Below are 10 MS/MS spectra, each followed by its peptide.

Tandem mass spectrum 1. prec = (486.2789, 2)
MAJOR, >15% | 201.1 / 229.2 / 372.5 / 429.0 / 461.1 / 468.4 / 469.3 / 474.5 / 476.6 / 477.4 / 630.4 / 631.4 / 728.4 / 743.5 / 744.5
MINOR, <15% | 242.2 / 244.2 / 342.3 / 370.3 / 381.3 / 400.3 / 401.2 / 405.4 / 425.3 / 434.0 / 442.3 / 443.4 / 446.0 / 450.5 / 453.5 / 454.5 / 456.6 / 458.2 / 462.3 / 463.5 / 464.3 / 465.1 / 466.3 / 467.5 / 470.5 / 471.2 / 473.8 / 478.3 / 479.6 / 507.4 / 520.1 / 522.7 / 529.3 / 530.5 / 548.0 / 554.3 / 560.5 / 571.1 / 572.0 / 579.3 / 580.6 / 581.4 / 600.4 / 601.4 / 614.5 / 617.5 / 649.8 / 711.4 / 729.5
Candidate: DIITERPK
Match probability: 99%
Theoretical neutral mass: 970.5447 Da; Mass error: -1.5 ppm
Ions assigned: y2 (244.2), y3 (400.3), y4 (529.3), y5 (630.4), y6 (743.5), y6²⁺ (372.5), y7²⁺ (429.0), b2 (229.2), b3 (342.3), b4 (443.4), b6 (728.4), b4-H2O (425.3), b5-H2O (554.3), b6-NH3 (711.4), a2 (201.1), prec-H2O²⁺ (477.4), y3 13C (401.2), y5 13C (631.4), y6 13C (744.5)

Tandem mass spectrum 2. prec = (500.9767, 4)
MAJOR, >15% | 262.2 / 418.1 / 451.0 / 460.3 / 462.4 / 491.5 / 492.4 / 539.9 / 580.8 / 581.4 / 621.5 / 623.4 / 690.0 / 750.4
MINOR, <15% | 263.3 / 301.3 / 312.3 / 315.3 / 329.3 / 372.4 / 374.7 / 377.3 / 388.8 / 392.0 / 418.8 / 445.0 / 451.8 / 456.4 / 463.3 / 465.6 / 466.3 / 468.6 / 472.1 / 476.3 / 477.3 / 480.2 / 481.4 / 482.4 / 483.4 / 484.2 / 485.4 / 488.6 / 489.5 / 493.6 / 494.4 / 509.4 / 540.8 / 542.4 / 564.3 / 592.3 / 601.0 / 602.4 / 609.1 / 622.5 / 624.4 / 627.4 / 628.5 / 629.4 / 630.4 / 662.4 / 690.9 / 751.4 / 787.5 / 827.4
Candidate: RDYEADGRDYHFVDSR
Match probability: 99%
Theoretical neutral mass: 1999.8773 Da; Mass error: +0.2 ppm
Ions assigned: y2 (262.2), y3 (377.3), y4 (476.3), y5 (623.4), y7²⁺ (462.4), y10³⁺ (418.1), y12³⁺ (480.2), b4 (564.3), b6 (750.4), b8²⁺ (482.4), b9²⁺ (539.9), b10²⁺ (621.5), b11²⁺ (690.0), b11³⁺ (460.3), b14³⁺ (580.8), y4 13C (477.3), y5 13C (624.4), b6 13C (751.4)

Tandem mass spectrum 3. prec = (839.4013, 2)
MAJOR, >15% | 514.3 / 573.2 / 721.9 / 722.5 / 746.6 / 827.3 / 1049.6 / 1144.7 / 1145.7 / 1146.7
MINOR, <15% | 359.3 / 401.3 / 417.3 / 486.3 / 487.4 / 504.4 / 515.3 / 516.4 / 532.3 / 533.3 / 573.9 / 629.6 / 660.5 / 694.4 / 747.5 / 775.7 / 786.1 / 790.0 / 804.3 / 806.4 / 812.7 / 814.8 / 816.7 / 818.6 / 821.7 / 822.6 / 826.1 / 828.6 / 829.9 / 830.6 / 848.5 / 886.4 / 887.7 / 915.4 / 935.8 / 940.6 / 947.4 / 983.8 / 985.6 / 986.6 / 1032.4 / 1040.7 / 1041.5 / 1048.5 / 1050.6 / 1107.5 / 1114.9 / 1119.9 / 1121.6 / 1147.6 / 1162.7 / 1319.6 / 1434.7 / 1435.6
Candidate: EIDASIYNENGIDPK
Match probability: 99%
Theoretical neutral mass: 1676.7893 Da; Mass error: -0.8 ppm
Ions assigned: y3 (359.3), y8 (886.4), y9 (1049.6), y10 (1162.7), b12 (1319.6), b13 (1434.7), y9-NH3 (1032.4), y10-NH3 (1145.7), a4 (401.3), prec-H2O²⁺ (830.6), y9 13C (1050.6), y10-NH3 13C (1146.7)

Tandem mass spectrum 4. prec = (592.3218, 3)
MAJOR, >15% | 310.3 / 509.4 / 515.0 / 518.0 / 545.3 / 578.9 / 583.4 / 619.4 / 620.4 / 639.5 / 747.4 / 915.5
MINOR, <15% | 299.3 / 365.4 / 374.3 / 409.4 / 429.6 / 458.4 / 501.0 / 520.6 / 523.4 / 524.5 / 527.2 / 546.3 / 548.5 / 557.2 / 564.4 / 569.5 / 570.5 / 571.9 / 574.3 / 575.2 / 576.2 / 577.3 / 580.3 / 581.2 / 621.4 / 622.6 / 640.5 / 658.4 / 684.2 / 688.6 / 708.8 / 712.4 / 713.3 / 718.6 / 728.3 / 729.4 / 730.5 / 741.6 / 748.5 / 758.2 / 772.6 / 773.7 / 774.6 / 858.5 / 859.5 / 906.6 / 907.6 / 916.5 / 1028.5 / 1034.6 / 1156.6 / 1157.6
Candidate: VPGGFASIEGLQPIFSR
Match probability: 98%
Theoretical neutral mass: 1773.9414 Da; Mass error: +1.2 ppm
Ions assigned: y3 (409.4), y5 (619.4), y5²⁺ (310.3), y6 (747.4), y6²⁺ (374.3), y10²⁺ (580.3), b9 (858.5), b10 (915.5), b11²⁺ (515.0), b12 (1156.6), b12²⁺ (578.9), b10²⁺ or b5 (458.4), y5 13C (620.4), b9 13C (859.5), b10 13C (916.5), b12 13C (1157.6)

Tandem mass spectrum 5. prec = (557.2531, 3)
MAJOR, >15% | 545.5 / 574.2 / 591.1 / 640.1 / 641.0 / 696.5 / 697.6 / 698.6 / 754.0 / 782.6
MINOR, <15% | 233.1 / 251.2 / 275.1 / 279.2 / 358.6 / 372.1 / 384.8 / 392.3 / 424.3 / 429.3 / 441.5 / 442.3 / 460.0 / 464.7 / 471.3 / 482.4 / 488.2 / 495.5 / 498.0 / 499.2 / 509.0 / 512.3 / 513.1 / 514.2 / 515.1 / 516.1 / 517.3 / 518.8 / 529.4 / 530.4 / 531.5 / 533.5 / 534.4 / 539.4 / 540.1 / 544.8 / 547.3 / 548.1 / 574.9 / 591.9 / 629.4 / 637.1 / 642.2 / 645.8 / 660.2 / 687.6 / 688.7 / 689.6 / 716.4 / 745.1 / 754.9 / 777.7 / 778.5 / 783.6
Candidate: YDLMNDAMSFGIHR
Match probability: 99%
Theoretical neutral mass: 1668.7388 Da; Mass error: -0.8 ppm
Ions assigned: y4 (482.4), y6 (716.4), y9²⁺ (517.3), y10²⁺ (574.2), y11²⁺ (640.1), y12²⁺ (696.5), y13²⁺ (754.0), b2 (279.2), b3 (392.3), a2 (251.2)

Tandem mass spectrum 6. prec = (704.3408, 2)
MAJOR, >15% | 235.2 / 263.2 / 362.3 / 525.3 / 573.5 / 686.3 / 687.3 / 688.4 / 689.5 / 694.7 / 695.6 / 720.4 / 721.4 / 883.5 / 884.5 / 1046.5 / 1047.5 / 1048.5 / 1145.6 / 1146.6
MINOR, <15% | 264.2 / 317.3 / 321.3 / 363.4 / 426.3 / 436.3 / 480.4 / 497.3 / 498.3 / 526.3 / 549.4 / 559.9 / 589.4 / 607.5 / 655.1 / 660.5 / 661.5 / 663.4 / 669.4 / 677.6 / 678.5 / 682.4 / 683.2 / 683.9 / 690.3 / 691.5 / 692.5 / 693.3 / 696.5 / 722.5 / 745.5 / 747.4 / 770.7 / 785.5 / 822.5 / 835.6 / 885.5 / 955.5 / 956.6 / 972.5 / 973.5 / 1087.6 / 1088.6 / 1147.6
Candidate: VYVYYGNIDSSK
Match probability: 99%
Theoretical neutral mass: 1406.6718 Da; Mass error: -3.4 ppm
Ions assigned: y3 (321.3), y4 (436.3), y5 (549.4), y6 (663.4), y7 (720.4), y8 (883.5), y9 (1046.5), y10 (1145.6), y10²⁺ (573.5), y11²⁺ (655.1), b2 (263.2), b3 (362.3), b4 (525.3), b5 (688.4), b6 (745.5), b8 (972.5), b9 (1087.6), b8-NH3 (955.5), a2 (235.2), a4 (497.3), a5 (660.5), prec-H2O²⁺ (695.6), b3 13C (363.4), b4 13C (526.3), b5 13C (689.5), y7 13C (721.4), y8 13C (884.5), b8-NH3 13C (956.6), b8 13C (973.5), y9 13C (1047.5), b9 13C (1088.6), y10 13C (1146.6)

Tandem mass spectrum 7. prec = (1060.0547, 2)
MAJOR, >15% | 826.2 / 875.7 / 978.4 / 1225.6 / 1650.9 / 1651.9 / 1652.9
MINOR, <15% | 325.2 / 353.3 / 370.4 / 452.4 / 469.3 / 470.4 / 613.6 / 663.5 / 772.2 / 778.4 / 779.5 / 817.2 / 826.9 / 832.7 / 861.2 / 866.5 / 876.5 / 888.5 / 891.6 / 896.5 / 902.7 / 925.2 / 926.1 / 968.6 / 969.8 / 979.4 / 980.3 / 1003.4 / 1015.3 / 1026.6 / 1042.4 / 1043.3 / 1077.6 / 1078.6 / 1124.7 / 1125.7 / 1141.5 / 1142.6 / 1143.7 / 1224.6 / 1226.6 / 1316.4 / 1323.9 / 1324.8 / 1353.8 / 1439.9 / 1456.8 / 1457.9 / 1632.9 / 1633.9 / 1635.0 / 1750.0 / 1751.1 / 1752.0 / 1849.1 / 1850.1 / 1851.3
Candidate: NGVVVPNSQFVSIDGSTGTLK
Match probability: 99%
Theoretical neutral mass: 2118.0957 Da; Mass error: -0.4 ppm
Ions assigned: y8 (778.4), y9 (891.6), y10 (978.4), y11 (1077.6), y12 (1224.6), y16 (1650.9), y16²⁺ (826.2), y17 (1750.0), y17²⁺ (875.7), y18 (1849.1), y18²⁺ (925.2), b4 (370.4), b5 (469.3), b10 (1042.4), b11 (1141.5), b14 (1456.8), y16-H2O (1632.9), y16-NH3 (1633.9), b4-NH3 (353.3), b5-NH3 (452.4), b11-NH3 (1124.7), b13-H2O (1323.9), b13-NH3 (1324.8), b5 13C (470.4), y8 13C (779.5), y10 13C (979.4), b10 13C (1043.3), y11 13C (1078.6), b11-NH3 13C (1125.7), b11 13C (1142.6), b14 13C (1457.9), y16-NH3 13C (1635.0), y16 13C (1651.9), y17 13C (1751.1), y18 13C (1850.1)

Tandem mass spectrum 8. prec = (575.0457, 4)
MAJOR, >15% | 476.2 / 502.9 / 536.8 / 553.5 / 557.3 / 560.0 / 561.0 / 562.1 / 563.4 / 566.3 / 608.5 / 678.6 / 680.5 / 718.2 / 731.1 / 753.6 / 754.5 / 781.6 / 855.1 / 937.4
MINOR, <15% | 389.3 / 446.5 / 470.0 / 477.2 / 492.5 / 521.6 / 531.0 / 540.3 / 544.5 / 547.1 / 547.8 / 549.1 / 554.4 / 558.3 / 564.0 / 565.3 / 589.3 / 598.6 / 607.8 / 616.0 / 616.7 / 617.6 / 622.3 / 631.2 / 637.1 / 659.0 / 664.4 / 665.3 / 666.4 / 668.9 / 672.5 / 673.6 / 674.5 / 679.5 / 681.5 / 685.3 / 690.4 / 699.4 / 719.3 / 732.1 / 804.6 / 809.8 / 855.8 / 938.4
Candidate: FVSSNRLPMVVEFTQESAQK
Match probability: 90%
Theoretical neutral mass: 2296.1522 Da; Mass error: +0.7 ppm
Ions assigned: y6 (690.4), y8²⁺ (470.0), b10²⁺ (566.3), b11²⁺ (616.0), b12²⁺ (680.5), b14²⁺ or b7 (804.6)

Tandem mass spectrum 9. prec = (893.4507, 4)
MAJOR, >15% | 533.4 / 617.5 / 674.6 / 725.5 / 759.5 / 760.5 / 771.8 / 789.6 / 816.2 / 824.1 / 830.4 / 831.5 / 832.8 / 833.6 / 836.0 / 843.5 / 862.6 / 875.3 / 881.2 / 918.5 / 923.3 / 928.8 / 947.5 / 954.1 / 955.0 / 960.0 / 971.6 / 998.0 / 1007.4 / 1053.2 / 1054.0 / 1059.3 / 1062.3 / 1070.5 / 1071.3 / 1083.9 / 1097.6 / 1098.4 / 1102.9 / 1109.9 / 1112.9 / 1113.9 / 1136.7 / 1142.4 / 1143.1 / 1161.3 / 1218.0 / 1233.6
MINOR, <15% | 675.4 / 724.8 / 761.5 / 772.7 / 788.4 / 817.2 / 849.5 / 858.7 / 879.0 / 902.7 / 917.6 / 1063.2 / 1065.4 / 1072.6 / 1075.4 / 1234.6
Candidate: DVFQAAGVPVKFEEIYLSETNPSMSANLDTAVK
Match probability: 90%
Theoretical neutral mass: 3569.7600 Da; Mass error: +3.8 ppm
Ions assigned: y5 (533.4), y7 (760.5), y9 (918.5), y11 (1136.7), y12 (1233.6), y13²⁺ (674.6), y15²⁺ (789.6), b8 (788.4), b14²⁺ (759.5), b15²⁺ (816.2), b17²⁺ (954.1), b19²⁺ (1062.3), b22²⁺ (1218.0), b19-H2O²⁺ (1053.2), b20²⁺ or b11 (1112.9), y7 13C (761.5), y12 13C (1234.6)

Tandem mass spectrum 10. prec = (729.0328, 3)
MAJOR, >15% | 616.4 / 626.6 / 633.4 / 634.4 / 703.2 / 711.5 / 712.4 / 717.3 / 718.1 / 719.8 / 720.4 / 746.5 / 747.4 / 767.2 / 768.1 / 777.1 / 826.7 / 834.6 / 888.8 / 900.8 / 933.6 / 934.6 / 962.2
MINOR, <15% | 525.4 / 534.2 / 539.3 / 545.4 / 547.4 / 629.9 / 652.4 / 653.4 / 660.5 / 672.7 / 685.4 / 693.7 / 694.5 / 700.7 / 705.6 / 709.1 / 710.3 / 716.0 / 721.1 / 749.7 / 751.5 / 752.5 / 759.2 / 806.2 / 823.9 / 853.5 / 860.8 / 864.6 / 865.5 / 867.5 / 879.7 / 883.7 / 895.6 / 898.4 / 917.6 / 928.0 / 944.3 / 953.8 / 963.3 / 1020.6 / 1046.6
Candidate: DFFEIVNC[+57.0215]LLSTLVDSANK
Match probability: 99%
Theoretical neutral mass: 2184.0773 Da; Mass error: -0.3 ppm
Ions assigned: y5 (534.2), y6 (633.4), y7 (746.5), y16²⁺ (888.8), y17²⁺ (962.2), b4 (539.3), b5 (652.4), b6 (751.5), b10²⁺ (626.6), b12²⁺ (720.4), b13²⁺ (777.1), b14²⁺ (826.7), b12-H2O²⁺ (711.5), y6 13C (634.4)

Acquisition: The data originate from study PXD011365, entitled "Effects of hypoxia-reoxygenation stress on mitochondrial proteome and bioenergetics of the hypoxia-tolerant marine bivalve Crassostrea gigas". This sample is of Magallana gigas origin. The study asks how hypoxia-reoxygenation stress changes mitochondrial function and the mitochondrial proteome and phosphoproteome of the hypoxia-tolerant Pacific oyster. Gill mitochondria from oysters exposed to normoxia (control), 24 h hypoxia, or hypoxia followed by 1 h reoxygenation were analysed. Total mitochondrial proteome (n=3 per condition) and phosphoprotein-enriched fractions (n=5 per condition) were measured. The digest was prepared with trypsin. Fragments were measured at unit resolution, so match them within 0.5 m/z.